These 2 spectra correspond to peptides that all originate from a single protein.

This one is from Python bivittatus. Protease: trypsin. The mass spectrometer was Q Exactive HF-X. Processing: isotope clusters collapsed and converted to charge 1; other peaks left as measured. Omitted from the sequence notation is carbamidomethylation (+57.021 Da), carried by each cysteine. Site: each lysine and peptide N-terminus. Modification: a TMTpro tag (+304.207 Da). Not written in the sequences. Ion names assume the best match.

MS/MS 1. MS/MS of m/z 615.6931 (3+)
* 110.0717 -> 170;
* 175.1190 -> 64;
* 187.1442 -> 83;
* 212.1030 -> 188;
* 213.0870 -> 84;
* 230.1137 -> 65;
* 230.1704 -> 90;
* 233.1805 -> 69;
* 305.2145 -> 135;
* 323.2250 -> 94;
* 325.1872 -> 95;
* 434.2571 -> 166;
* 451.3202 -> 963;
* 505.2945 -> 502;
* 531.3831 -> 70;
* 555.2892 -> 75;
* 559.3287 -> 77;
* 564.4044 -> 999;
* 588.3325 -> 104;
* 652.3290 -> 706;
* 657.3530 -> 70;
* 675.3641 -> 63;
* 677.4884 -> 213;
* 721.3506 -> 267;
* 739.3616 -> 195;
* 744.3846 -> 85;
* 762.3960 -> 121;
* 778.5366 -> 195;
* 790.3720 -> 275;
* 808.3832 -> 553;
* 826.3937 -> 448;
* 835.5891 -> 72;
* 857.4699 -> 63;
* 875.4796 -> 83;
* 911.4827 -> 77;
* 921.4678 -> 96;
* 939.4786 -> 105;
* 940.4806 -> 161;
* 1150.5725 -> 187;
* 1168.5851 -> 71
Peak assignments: 212.1030: int(QT-H2O) | 230.1137: int(QT) | 305.2145: intact tag | 434.2571: b1 | 451.3202: y1 | 505.2945: b2 | 564.4044: y2 | 588.3325: b3-CH4SO | 652.3290: b3 | 675.3641: b4-CH4SO | 677.4884: y3 | 721.3506: b4-H2O | 739.3616: b4 | 762.3960: b5-CH4SO | 778.5366: y4 | 808.3832: b5-H2O | 826.3937: b5 | 875.4796: b6-CH4SO | 911.4827: a6 | 921.4678: b6-H2O | 939.4786: b6 | 1150.5725: b8-H2O | 1168.5851: b8
Match: EAM(ox)SSLQTLLK
Posterior probability: 0.99

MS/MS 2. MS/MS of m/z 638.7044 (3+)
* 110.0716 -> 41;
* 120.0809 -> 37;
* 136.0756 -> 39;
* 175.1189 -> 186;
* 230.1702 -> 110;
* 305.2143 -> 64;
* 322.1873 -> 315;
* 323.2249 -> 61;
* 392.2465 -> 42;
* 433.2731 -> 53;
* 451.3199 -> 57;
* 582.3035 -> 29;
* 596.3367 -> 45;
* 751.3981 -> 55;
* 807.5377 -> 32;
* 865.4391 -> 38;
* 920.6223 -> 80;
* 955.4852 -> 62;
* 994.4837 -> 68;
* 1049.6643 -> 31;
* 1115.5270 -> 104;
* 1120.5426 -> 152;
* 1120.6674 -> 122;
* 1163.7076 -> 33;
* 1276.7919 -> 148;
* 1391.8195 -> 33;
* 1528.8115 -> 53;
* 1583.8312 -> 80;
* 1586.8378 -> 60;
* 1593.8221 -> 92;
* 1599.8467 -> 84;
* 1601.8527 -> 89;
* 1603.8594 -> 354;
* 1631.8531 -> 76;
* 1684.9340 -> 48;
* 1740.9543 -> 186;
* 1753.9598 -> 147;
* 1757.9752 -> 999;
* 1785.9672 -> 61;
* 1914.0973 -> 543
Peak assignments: 175.1189: y1 | 305.2143: intact tag | 392.2465: b1 | 751.3981: b4 | 807.5377: y4 | 865.4391: b5 | 920.6223: y5 | 994.4837: b6 | 1049.6643: y6 | 1163.7076: y7 | 1276.7919: y8 | 1391.8195: y9 | 1914.0973: precursor
Match: SMDLNELSLKR
Posterior probability: 0.99

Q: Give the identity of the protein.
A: Leucine-rich PPR motif-containing protein, mitochondrial (LRPPRC, A0A9F2NB06).

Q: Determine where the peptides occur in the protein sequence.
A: EAMSSLQTLLK (1104-1114), SMDLNELSLKR (1327-1337).

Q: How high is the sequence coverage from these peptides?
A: covered=22; length=1377 residues; coverage=2%